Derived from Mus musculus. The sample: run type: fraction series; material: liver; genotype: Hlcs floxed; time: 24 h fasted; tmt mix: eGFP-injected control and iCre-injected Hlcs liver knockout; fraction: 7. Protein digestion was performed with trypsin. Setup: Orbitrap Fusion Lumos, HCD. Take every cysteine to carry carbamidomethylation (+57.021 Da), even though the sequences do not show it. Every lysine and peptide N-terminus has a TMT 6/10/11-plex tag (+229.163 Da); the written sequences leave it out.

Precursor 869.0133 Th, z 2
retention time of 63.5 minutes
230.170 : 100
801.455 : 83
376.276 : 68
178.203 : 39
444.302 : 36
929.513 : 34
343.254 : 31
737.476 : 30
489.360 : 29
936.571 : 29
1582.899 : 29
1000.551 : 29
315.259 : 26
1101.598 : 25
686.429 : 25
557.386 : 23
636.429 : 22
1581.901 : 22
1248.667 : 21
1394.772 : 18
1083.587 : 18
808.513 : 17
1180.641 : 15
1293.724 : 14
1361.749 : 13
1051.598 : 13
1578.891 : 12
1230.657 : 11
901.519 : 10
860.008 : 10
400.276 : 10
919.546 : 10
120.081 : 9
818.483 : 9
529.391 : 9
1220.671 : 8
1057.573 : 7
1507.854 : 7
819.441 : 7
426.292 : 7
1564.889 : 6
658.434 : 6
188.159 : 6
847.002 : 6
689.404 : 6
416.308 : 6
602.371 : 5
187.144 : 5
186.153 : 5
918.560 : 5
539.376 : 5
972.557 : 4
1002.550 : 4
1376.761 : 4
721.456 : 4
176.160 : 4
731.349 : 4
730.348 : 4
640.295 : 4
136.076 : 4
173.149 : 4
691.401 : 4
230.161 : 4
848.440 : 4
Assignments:
m/z 376.276: y(1)+
m/z 489.360: y(2)+
m/z 636.429: y(3)+
m/z 737.476: y(4)+
m/z 808.513: y(5)+
m/z 936.571: y(6)+
m/z 1051.598: y(7)+
m/z 1180.641: y(8)+
m/z 1293.724: y(9)+
m/z 1394.772: y(10)+
m/z 343.254: b(1)+
m/z 444.302: b(2)+
m/z 557.386: b(3)+
m/z 686.429: b(4)+
m/z 801.455: b(5)+
m/z 929.513: b(6)+
m/z 1000.551: b(7)+
m/z 1101.598: b(8)+
m/z 1248.667: b(9)+
m/z 1361.749: b(10)+
m/z 918.560: y(6)-H2O+
m/z 919.546: y(6)-NH3+
m/z 1376.761: y(10)-H2O+
m/z 426.292: b(2)-H2O+
m/z 539.376: b(3)-H2O+
m/z 1083.587: b(8)-H2O+
m/z 1230.657: b(9)-H2O+
m/z 315.259: a(1)+
m/z 416.308: a(2)+
m/z 529.391: a(3)+
m/z 658.434: a(4)+
m/z 901.519: a(6)+
m/z 972.557: a(7)+
m/z 1220.671: a(9)+
m/z 860.008: precursor-H2O++
m/z 120.081: imm F
m/z 230.170: whole tag
Top hit: LTLEDQATFIK, 99%
Mods: only the fixed ones
Precursor mass error: -0.3 ppm